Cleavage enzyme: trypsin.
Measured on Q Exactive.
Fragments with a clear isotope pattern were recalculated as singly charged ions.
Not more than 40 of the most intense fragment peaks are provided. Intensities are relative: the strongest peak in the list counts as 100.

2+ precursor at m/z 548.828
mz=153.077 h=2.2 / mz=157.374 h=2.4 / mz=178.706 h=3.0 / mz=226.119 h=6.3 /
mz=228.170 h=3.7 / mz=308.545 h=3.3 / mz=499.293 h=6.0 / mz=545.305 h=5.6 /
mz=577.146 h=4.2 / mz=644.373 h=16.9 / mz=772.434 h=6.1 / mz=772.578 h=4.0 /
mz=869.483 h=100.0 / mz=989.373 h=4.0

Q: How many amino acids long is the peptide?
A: 10 residues in total.

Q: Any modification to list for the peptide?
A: Nope.

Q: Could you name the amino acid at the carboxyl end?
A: It is lysine (K).

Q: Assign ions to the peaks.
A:
ion	m/z
int(PQ)	226.119
b2+	228.170
y9++	499.293
y5+	545.305
y6+	644.373
y7+	772.434
y8+	869.483

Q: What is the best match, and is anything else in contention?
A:
#1 VKPQVAAQQK | 99%